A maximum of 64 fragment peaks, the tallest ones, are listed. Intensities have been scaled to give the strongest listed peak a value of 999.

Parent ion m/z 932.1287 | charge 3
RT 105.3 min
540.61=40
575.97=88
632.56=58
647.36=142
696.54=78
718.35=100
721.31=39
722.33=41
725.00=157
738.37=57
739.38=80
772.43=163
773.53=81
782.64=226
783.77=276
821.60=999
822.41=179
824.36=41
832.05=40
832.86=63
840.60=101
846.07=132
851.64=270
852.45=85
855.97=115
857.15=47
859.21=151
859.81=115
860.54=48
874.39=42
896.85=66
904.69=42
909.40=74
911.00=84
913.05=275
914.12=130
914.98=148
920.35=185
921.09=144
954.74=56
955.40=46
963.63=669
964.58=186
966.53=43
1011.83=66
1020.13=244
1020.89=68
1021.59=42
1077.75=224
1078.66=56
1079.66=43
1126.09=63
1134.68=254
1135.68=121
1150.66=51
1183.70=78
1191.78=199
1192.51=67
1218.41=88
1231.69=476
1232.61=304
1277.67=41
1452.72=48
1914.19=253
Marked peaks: {"y20^2": 963.63, "b25^2 or b11": 1231.69, "y19^2": 913.05, "y26^3": 851.64, "y23^2": 1134.68, "y21^2": 1020.13, "y17^2": 782.64, "y22^2": 1077.75, "y24^2": 1191.78, "y8": 772.43, "y16^2": 725.00, "b18^2": 914.98, "y18^2": 855.97, "y12^2": 575.97, "y8 M+1": 773.53, "b7-17": 739.38, "y15^2": 696.54, "y9": 909.40, "y13^2": 632.56, "b7-18": 738.37, "y12": 1150.66, "y10": 966.53, "y11^2": 540.61}
Best candidate: ELGLNNDITNM(+15.99)N(+0.98)GGAIALGHPLAASGTR 0.95
Modifications: oxidation on M11 and deamidation on N12; Elemental formula: C116H192N36O42S; Theoretical neutral mass: 2793.3716 Da; Precursor mass error: -2.6 ppm; Intensity explained: 45%; Cleavages seen: 17 of 27; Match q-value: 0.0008; Neutral mass: 2793.364 Da; Stretches of unproven order: E1-L2, G3-L4, G14-A15, P21-R28

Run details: This sample is of Magallana gigas origin. Recorded for this sample: material: gill mitochondria; extract: phosphoprotein-enriched mitochondrial proteins. Protein cleavage by trypsin. Method used for fragmentation: CID. Fragment masses are of low resolution, good to about 0.5 m/z.